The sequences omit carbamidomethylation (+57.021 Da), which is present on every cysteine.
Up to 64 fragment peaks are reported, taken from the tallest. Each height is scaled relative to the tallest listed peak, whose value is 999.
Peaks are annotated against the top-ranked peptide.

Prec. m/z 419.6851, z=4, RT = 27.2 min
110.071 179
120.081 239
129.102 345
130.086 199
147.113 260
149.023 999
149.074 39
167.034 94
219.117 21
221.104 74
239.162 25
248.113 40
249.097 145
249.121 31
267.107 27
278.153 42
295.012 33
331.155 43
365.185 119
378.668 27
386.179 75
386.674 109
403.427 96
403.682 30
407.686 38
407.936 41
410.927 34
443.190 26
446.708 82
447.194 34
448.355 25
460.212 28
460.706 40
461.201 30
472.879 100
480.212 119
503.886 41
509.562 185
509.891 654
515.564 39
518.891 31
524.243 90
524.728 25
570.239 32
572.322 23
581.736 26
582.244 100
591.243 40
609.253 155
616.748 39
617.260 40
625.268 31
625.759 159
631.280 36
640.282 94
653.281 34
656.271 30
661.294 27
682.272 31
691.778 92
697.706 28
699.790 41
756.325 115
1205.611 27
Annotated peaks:
m/z 110.071: imm. H
m/z 120.081: imm. F
m/z 129.102: y1-H2O
m/z 130.086: y1-NH3
m/z 147.113: y1
m/z 278.153: y2
m/z 365.185: y3
m/z 378.668: y6 2+
m/z 447.194: y7 2+
m/z 460.706: b7 2+
m/z 472.879: y11 3+
m/z 480.212: y4
m/z 515.564: y12 3+
m/z 524.243: int(HEKE)
m/z 591.243: y5-H2O
m/z 609.253: y5
m/z 631.280: y10-H2O 2+
m/z 640.282: y10 2+
m/z 656.271: b10 2+
m/z 699.790: b11 2+
m/z 756.325: y6
Sequences that fit:
  MQHEKEHFEDSMK	confident, 99%
Mods: none
Chemical formula: C70H106N20O24S2
Matched intensity: 38%
From protein: Centrosomal protein POC5 (POC5, Q8NA72)
Taxon: Homo sapiens
Observed mass: 1674.711 Da
Order not shown by the fragments: E4-E6

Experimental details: The specimen is from Homo sapiens. Digestion enzyme: trypsin. Which fragmentation method? HCD.